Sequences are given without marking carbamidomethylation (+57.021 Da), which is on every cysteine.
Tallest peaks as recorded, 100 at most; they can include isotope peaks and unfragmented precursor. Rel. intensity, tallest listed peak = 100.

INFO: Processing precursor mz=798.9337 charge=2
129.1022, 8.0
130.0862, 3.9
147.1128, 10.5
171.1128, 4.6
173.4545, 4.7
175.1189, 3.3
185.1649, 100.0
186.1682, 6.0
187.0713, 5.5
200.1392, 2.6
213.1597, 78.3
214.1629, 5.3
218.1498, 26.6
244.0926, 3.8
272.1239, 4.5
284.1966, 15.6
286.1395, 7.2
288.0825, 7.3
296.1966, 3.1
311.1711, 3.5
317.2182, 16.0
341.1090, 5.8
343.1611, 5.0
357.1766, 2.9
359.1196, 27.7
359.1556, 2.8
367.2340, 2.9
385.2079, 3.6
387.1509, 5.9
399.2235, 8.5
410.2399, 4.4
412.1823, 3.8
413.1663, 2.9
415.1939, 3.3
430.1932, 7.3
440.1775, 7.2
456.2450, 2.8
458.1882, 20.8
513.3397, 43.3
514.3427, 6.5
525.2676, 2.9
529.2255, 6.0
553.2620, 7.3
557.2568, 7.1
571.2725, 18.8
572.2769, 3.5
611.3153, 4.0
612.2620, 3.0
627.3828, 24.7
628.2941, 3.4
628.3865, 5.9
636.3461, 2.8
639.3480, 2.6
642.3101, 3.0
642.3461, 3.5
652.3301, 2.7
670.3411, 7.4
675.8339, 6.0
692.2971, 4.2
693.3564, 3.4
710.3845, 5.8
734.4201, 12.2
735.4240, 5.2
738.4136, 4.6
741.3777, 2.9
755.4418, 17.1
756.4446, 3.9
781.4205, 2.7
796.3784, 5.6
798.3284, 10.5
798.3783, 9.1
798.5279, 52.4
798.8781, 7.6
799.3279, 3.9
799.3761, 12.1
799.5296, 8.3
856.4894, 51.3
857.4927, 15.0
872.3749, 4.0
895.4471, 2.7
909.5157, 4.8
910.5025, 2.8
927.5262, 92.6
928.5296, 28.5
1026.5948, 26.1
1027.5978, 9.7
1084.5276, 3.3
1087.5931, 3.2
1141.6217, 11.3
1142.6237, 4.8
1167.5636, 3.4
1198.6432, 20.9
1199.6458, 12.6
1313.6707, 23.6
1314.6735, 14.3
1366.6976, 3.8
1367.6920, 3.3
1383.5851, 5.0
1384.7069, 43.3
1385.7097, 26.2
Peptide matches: {"IVAN(+0.98)GDVATQNPVVAK": 0.99}
Chemical formula: C69H117N19O24
Theoretical neutral mass: 1595.8519 Da
Error: +0.6 ppm
Matched intensity: 78%
Cleavages seen: 13 of 15
From protein: L-proline glycine betaine binding ABC transporter protein ProX (proX, A0AA86AIF1)
Residues: 264-279
Precursor neutral mass: 1595.853 Da
Order not shown by the fragments: I1-V2, P12-V13
Interpreted peaks:
129.1022	y(1)-H2O
130.0862	y(1)-NH3
147.1128	y(1)
171.1128	int VA
185.1649	a(2)
186.1682	a(2) iso1
187.0713	int AN(+0.98)
200.1392	y(2)-H2O
213.1597	b(2)
214.1629	b(2) iso1
218.1498	y(2)
244.0926	int AN(+0.98)G
272.1239	int GDV
284.1966	b(3)
286.1395	int VAN(+0.98)
288.0825	int N(+0.98)GD
296.1966	int PVV
311.1711	int NPV
317.2182	y(3)
343.1611	int VAN(+0.98)G
359.1196	int AN(+0.98)GD
367.2340	int PVVA
387.1509	int N(+0.98)GDV
399.2235	b(4)
410.2399	int NPVV
415.1939	int ATQN
456.2450	b(5)
513.3397	y(5)
514.3427	y(5) iso1
553.2620	b(6)-H2O
571.2725	b(6)
572.2769	b(6) iso1
627.3828	y(6)
628.3865	y(6) iso1
642.3461	a(7)
652.3301	b(7)-H2O
670.3411	b(7)
738.4136	y(7)-NH3
741.3777	b(8)
755.4418	y(7)
756.4446	y(7) iso1
856.4894	y(8)
857.4927	y(8) iso1
909.5157	y(9)-H2O
910.5025	y(9)-NH3
927.5262	y(9)
928.5296	y(9) iso1
1026.5948	y(10)
1027.5978	y(10) iso1
1084.5276	b(11)
1141.6217	y(11)
1142.6237	y(11) iso1
1198.6432	y(12)
1199.6458	y(12) iso1
1313.6707	y(13)
1314.6735	y(13) iso1
1366.6976	y(14)-H2O
1367.6920	y(14)-H2O iso1
1384.7069	y(14)
1385.7097	y(14) iso1

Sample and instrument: Species listed for the study: Sulfurospirillum multivorans and Sulfurospirillum cavolei NBRC 109482. Sample details: material: cells; extract: crude extract, short SDS gel cleanup. The protease here was trypsin. Fragmentation: HCD; instrument: Orbitrap Fusion.